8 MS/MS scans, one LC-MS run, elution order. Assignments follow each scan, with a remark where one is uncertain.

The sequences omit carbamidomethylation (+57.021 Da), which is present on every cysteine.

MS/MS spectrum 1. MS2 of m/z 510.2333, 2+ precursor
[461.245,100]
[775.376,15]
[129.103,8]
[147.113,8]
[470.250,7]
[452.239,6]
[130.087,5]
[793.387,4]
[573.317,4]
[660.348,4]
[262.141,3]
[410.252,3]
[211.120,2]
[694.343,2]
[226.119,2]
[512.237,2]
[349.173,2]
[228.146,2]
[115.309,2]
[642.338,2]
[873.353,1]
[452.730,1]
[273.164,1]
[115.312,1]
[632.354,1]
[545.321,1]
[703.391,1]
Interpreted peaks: y1 +K = 147.113, y2 +D = 262.141, y3 +S = 349.173, y4 +Y = 512.237, b2 +AR = 228.146, b7 = 873.353, y1-H2O = 129.103, y1-NH3 = 130.087, y6-H3PO4 = 694.343, b2-NH3 = 211.120, b4-H3PO4 = 410.252, b5-H3PO4 = 573.317, b6-H3PO4 = 660.348, b7-H3PO4 = 775.376, precursor-H3PO4^2+ = 461.245
Interpretation: ARLS(ph)YSDK
ID confidence: near certain, 99%
Alternative assignments: none close

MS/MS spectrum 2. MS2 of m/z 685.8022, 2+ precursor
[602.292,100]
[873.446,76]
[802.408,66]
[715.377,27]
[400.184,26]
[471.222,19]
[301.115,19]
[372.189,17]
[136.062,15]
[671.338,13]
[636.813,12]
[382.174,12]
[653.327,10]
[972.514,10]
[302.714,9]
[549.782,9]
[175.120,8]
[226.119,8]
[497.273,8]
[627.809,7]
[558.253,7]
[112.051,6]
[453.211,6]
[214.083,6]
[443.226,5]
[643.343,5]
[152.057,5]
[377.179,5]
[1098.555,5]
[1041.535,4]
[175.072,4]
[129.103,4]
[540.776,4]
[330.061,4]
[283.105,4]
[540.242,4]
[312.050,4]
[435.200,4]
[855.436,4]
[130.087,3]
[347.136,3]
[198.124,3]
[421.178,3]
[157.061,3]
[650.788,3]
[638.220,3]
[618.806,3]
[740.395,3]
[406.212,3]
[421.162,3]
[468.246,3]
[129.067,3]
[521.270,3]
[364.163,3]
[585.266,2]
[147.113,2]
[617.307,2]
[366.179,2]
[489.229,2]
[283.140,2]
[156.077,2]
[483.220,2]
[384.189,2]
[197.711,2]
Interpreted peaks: y1 +R = 175.120, y3 +SD = 377.179, y5 +PQ = 602.292, y6 +L = 715.377, y7 +S = 802.408, y8 +A = 873.446, y9 +V = 972.514, b2 +SS = 175.072, y5-NH3 = 585.266, y8-H2O = 855.436, y10-H3PO4 = 1041.535, y10-H3PO4^2+ = 521.270, y11-H3PO4 = 1098.555, y11-H3PO4^2+ = 549.782, b2-H2O = 157.061, b3-H2O = 214.083, b4-H3PO4 = 301.115, b5-H3PO4 = 400.184, b6-H3PO4 = 471.222, b7-H3PO4 = 558.253, b7-H2O = 638.220, b8-H3PO4 = 671.338, precursor-H3PO4^2+ = 636.813, internal-PQ-CO = 198.124, internal-PQ = 226.119
Interpretation: SSGS(ph)VASLPQSDR
ID confidence: near certain, 99%
Alternative assignments: none close

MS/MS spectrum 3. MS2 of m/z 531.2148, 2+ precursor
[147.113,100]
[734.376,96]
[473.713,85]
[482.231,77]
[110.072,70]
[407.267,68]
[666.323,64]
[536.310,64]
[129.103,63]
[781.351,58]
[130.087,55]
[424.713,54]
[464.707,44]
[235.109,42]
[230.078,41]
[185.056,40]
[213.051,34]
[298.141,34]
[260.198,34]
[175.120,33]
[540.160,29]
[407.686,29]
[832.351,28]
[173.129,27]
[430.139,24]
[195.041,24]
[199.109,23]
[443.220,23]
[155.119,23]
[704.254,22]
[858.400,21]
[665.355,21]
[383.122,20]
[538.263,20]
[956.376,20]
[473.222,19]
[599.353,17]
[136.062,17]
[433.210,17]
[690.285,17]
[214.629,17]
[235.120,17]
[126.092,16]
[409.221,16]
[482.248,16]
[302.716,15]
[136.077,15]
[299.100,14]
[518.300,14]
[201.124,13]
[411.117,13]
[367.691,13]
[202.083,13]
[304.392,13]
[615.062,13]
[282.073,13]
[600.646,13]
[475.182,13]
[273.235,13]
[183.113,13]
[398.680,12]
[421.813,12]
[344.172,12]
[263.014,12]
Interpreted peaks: y1 +K = 147.113, y2 +L = 260.198, y3 +F = 407.267, y4 +E = 536.310, y5 +E = 665.355, y6 +S(ph) = 832.351, b2 +DN = 230.078, y1-H2O = 129.103, y1-NH3 = 130.087, y4-H2O = 518.300, y6-H3PO4 = 734.376, y6-H3PO4^2+ = 367.691, y7-H3PO4^2+ = 424.713, b2-NH3 = 213.051, b3-H3PO4 = 299.100, b6-H3PO4 = 704.254, a2 = 202.083, precursor-H3PO4^2+ = 482.231
Interpretation: DNS(ph)EEFLK
ID confidence: near certain, 99%
Alternative assignments: none close

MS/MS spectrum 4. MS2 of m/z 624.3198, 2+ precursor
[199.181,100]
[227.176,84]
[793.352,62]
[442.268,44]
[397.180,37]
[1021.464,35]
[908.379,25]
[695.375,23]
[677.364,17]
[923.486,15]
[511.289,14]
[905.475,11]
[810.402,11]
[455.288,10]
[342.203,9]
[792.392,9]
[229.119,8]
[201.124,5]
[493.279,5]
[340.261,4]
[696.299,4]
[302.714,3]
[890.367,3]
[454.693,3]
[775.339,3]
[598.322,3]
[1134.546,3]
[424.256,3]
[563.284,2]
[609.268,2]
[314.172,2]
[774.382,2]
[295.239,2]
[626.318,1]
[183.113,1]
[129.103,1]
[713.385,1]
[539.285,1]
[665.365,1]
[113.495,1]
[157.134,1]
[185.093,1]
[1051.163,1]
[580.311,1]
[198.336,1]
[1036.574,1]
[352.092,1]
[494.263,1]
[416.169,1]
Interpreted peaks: y4 = 442.268, y5 +S(ph) = 609.268, y6 +S = 696.299, y7 +P = 793.352, y7^2+ = 397.180, y8 +D = 908.379, y8^2+ = 454.693, y9 +L = 1021.464, y10 +L = 1134.546, b2 +LL = 227.176, b3 +L = 340.261, b4 +D = 455.288, y1-H2O = 129.103, y4-H2O = 424.256, y5-H3PO4 = 511.289, y6-H3PO4 = 598.322, y7-H3PO4 = 695.375, y7-H2O = 775.339, y8-H3PO4 = 810.402, y8-H2O = 890.367, y9-H3PO4 = 923.486, y10-H3PO4 = 1036.574, a2 = 199.181, internal-PS = 185.093, internal-LD-CO = 201.124, internal-LD = 229.119, internal-LLD = 342.203, internal-PSS(ph) = 352.092
Interpretation: LLLDPSS(ph)PPTK
ID confidence: near certain, 99%
Alternative assignments: none close

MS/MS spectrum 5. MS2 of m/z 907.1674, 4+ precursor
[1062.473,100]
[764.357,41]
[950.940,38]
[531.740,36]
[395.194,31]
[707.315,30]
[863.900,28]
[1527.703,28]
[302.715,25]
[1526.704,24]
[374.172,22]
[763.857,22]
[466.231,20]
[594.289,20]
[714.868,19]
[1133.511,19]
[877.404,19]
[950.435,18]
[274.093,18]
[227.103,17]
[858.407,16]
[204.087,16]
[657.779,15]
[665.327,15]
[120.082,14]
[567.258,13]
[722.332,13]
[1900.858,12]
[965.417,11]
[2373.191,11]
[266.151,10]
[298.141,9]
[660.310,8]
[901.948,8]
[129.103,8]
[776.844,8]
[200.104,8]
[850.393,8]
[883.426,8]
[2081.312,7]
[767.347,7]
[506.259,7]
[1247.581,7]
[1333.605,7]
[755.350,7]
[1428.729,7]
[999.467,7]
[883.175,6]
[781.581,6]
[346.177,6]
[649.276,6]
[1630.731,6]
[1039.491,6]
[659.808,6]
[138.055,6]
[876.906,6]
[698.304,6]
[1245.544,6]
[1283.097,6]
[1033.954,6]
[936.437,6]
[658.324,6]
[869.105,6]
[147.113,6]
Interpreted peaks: y1 +K = 147.113, y5 = 506.259, y7 +TD = 722.332, y8 +Q = 850.393, y9 +D = 965.417, y10 +P = 1062.473, y10^2+ = 531.740, y11 +A = 1133.511, y11^2+ = 567.258, y17^2+ = 863.900, b12^2+ = 657.779, b13^2+ +V = 707.315, b14 +L = 1526.704, b14^2+ = 763.857, b16^2+ +PE = 876.906, b17^2+ +F = 950.435, y1-H2O = 129.103, b13-H3PO4^2+ = 658.324, b13-H2O^2+ = 698.304, b14-H3PO4 = 1428.729, b14-H3PO4^2+ = 714.868, b14-NH3^2+ = 755.350, internal-AQ = 200.104, internal-PE = 227.103, internal-PPA = 266.151, internal-PAE = 298.141, internal-PEF = 374.172, internal-PPAE = 395.194, internal-PPAEA = 466.231, internal-PPAEAQ = 594.289, immonium F = 120.082, b14^2+ 13C = 764.357, b17^2+ 13C = 950.940, b14 13C = 1527.703
Interpretation: SLHTAS(ph)PSHSTQVLPEFPPAEAQAPDQTDSSGQK
ID confidence: toss-up, 55%
Alternative assignments: S(ph)LHTASPSHSTQVLPEFPPAEAQAPDQTDSSGQK (long shot, 15%); SLHT(ph)ASPSHSTQVLPEFPPAEAQAPDQTDSSGQK (long shot, 10%); anything else (long shot, 20%)
Positional isomers that this scan does not fully resolve.

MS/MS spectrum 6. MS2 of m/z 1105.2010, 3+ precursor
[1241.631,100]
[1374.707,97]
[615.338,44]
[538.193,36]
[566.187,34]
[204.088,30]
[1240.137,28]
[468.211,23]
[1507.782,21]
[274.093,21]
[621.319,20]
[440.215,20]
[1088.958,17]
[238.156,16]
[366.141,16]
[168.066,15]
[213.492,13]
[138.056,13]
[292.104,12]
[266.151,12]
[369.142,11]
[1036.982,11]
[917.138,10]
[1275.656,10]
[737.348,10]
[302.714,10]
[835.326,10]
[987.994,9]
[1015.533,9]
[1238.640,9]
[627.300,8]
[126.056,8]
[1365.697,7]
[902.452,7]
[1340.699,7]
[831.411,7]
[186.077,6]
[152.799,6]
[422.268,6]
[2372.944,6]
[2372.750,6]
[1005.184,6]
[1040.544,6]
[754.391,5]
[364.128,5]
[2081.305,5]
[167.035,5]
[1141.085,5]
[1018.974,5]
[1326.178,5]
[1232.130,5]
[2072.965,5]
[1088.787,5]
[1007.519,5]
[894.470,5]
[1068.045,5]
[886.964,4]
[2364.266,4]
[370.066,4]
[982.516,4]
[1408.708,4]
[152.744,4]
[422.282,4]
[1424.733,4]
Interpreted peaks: y5 = 615.338, y7 +TD = 831.411, y8 +A = 902.452, y9 +L = 1015.533, y11 +PE = 1241.631, y11^2+ = 621.319, y12 +V = 1340.699, y20^2+ = 1040.544, y23^2+ +SGG = 1141.085, y25^2+ +PT = 1240.137, y26^2+ +A = 1275.656, y27^2+ +T = 1326.178, y28^2+ +P = 1374.707, b3 +SDS(ph) = 370.066, b5 +PV = 566.187, b8 +PTA = 835.326, b22 = 2072.965, b22^2+ = 1036.982, y28-H2O^2+ = 1365.697, b4-H3PO4 = 369.142, b5-H3PO4 = 468.211, b8-H3PO4 = 737.348, b22-H3PO4^2+ = 987.994, a5 = 538.193, internal-S(ph)PV = 364.128, internal-PELATD = 627.300
Interpretation: SDS(ph)PVPTAPTSGGPKPSTASAVPELATDPELEK
ID confidence: toss-up, 60%
Alternative assignments: S(ph)DSPVPTAPTSGGPKPSTASAVPELATDPELEK (long shot, 25%)
Positional isomers that this scan does not fully resolve.

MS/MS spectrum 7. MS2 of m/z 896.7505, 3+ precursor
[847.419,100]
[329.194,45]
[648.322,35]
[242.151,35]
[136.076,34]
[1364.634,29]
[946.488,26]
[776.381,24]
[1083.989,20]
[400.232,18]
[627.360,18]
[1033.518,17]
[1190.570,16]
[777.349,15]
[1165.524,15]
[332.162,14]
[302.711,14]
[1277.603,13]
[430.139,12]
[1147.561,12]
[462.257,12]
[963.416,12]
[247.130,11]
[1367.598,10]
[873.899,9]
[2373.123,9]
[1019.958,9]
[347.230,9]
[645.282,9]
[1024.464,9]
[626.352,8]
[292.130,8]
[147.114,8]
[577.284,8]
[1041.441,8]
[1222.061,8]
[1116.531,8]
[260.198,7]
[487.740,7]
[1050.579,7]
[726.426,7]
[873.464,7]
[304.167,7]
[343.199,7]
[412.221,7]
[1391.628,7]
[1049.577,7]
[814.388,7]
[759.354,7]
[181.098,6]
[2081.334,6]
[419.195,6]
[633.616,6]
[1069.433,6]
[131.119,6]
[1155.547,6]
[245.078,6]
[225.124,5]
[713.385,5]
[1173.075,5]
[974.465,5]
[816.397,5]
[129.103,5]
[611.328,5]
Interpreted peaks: y1 +K = 147.114, y2 +L = 260.198, y3 +S = 347.230, y4 +D = 462.257, y5 +D = 577.284, y6 +A = 648.322, y7 +Q = 776.381, y8 +A = 847.419, y9 +V = 946.488, y10 +S = 1033.518, y11 +N = 1147.561, y13 +DE = 1391.628, b2 +IQ = 242.151, b3 +T = 343.199, y1-H2O = 129.103, y7-NH3 = 759.354, b2-NH3 = 225.124, b4-H2O = 412.221, b6-H2O = 626.352, b7-H2O = 713.385, internal-DE = 245.078
Interpretation: IQTSLTSAS(ph)LGSADENSVAQADDSLK
ID confidence: long shot, 30%
Alternative assignments: IQTSLTS(ph)ASLGSADENSVAQADDSLK (long shot, 20%); IQTSLTSASLGS(ph)ADENSVAQADDSLK (long shot, 20%); IQTS(ph)LTSASLGSADENSVAQADDSLK (long shot, 15%); anything else (long shot, 15%)
Positional isomers that this scan does not fully resolve.

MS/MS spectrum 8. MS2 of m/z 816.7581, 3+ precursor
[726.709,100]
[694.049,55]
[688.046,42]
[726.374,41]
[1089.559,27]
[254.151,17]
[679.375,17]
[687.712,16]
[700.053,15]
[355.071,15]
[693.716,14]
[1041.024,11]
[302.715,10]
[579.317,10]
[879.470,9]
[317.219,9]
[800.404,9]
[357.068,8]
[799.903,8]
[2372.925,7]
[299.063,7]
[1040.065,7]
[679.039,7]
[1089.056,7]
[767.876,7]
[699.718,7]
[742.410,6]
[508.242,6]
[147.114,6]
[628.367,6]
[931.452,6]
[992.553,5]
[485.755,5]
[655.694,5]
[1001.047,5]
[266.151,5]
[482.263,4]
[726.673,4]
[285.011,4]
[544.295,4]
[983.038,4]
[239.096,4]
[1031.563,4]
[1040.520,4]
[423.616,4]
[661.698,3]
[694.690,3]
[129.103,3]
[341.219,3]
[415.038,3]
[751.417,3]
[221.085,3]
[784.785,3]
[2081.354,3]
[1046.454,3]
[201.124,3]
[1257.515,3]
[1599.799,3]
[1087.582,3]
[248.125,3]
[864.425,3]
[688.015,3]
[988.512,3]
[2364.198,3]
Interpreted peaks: y1 +K = 147.114, y3 +GI = 317.219, y6 +PVD = 628.367, y7 +N = 742.410, y8 +H = 879.470, y9 +I = 992.553, y14^2+ = 799.903, y15^2+ +E = 864.425, y19^2+ = 1040.520, y20^2+ +P = 1089.056, y20^3+ = 726.374, y1-H2O = 129.103, y20-H3PO4^2+ = 1040.065, b3-H2O = 254.151, y20^3+ 13C = 726.709, y14^2+ 13C = 800.404
Interpretation: GTLPPAALEPQTT(ph)VIHNPVDGIK
ID confidence: toss-up, 50%
Alternative assignments: GTLPPAALEPQT(ph)TVIHNPVDGIK (toss-up, 40%)
Positional isomers that this scan does not fully resolve.

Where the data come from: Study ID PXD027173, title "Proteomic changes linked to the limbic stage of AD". The sample was sourced from Homo sapiens. Sample details: material: brain tissue, perirhinal cortex; clinical group: Alzheimer's disease (Braak stage III-IV); extract: Fe(III)-IMAC phosphopeptide enrichment. Peptides were generated by digestion with trypsin. Recorded with HCD fragmentation (instrument: Q Exactive HF).